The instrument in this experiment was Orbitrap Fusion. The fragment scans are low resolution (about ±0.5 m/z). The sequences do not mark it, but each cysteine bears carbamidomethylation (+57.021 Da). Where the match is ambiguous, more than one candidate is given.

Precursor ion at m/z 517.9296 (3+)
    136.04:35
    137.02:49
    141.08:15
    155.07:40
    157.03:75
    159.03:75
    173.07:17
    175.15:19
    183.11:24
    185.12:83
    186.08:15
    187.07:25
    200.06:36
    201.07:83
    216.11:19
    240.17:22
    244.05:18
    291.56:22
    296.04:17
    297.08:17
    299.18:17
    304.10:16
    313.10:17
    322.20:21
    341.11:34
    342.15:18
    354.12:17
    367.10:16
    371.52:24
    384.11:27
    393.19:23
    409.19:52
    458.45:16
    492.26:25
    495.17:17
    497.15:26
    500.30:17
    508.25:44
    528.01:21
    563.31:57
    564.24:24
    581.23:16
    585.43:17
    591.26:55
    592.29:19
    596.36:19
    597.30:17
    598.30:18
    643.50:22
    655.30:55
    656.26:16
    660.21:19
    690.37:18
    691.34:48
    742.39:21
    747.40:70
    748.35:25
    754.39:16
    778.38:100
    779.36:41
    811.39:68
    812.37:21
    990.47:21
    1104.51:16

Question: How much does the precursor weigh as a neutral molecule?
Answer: 1550.767 Da, from (m/z − 1.00728) × 3.

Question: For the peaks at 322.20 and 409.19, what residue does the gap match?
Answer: Measured gap 86.99 versus residue mass 87.03: a match to serine (S).

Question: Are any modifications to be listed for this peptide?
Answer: Yes, the peptide carries oxidation on M10 and a heavy SILAC label on R14.

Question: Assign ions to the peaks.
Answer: 322.20 y2 +HR[+10.0083], 409.19 y3 +S, 508.25 y4 +V, 655.30 y5 +M[+15.9949], 754.39 y6 +V, 811.39 y7 +G, 528.01 y9^2 +GW, 313.10 b3 +LAQ, 384.11 b4 +A, 563.31 b11-H2O^2, 157.03 a2, 185.12 y1 or b2, 159.03 imm(W), 656.26 y5 13C, 812.37 y7 13C

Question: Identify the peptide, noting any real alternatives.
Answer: LAQANGWGVM[+15.9949]VSHR[+10.0083] (0.99)